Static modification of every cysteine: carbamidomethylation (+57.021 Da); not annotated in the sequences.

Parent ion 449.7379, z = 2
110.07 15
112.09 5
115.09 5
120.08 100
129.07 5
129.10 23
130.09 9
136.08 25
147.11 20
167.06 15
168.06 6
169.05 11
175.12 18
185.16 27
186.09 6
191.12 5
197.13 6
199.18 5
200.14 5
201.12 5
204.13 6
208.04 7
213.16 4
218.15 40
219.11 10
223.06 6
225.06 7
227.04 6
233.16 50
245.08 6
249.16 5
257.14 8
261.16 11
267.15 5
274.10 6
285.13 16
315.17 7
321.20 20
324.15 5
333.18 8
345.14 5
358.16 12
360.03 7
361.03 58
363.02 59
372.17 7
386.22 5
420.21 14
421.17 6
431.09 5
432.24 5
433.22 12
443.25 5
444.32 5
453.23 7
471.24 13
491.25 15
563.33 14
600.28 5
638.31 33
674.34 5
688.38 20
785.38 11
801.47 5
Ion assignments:
y(1) +K	147.11
y(2) +A	218.15
y(3) +D	333.18
y(4) +S	420.21
y(5) +A	491.25
y(6) +F	638.31
y(7) +F	785.38
b(2) +LF	261.16
y(1)-H2O	129.10
y(1)-NH3	130.09
y(2)-H2O	200.14
y(2)-NH3	201.12
y(3)-H2O	315.17
a(2)	233.16
internal-ASD	274.10
internal-ASDA	345.14
internal-FASD	421.17
immonium F	120.08
Best candidate: LFFASDAK 99%
Modifications: none; Chemical formula: C43H63N9O12; Theoretical neutral mass: 897.4596 Da; Backbone bonds with an ion: 7 of 7; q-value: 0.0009; Measured neutral mass: 897.461 Da; Order not shown by the fragments: none

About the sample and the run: Digestion: trypsin. Spectra were acquired by HCD fragmentation; the instrument was Q Exactive.